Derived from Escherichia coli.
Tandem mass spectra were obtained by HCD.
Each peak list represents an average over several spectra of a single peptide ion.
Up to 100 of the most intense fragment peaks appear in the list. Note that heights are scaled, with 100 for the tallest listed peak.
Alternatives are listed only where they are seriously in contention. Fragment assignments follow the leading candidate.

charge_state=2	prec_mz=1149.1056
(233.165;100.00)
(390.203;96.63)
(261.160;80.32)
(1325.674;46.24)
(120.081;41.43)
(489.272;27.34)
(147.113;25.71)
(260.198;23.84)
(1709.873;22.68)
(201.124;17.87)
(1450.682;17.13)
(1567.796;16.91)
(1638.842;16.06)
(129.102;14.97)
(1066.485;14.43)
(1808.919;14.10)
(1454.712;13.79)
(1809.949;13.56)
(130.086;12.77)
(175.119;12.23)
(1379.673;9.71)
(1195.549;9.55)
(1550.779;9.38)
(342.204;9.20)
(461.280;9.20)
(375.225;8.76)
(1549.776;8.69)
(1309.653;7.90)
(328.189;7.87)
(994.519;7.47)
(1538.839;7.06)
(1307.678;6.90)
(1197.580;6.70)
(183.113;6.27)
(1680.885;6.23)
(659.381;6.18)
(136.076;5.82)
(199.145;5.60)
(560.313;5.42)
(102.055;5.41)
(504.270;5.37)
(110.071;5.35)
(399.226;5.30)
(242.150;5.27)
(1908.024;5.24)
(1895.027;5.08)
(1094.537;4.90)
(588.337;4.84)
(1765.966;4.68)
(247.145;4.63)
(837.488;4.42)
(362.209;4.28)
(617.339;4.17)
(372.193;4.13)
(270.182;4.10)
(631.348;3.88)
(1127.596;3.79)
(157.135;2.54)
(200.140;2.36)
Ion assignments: 147.11 is y1 +K, 260.20 is y2 +I, 375.23 is y3 +D, 504.27 is y4 +E, 617.34 is y5 +L, 1454.71 is y13, 1567.80 is y14 +L, 1638.84 is y15 +A, 1709.87 is y16 +A, 1808.92 is y17 +V, 1908.02 is y18 +V, 261.16 is b2 +FI, 390.20 is b3 +E, 489.27 is b4 +V, 588.34 is b5 +V, 659.38 is b6 +A, 994.52 is b9 +ALE(na), 1680.89 is b16, 129.10 is y1-H2O, 130.09 is y1-NH3, 1549.78 is y14-H2O, 1550.78 is y14-NH3, 372.19 is b3-H2O, 233.17 is a2, 362.21 is a3, 461.28 is a4, 199.15 is internal VV, 242.15 is internal VAA, 270.18 is internal VVA, 328.19 is internal EVV, 342.20 is internal IEV, 399.23 is internal EVVA, 102.06 is E immonium, 120.08 is F immonium, 1809.95 is y17 13C
Best match: FIEVVAALEPTFGGINLEDIK with a sodium ion in place of a proton (+21.982 Da) (unlocalised)
Probability correct: 0.99
From protein: NADP-dependent malic enzyme (maeB, P76558)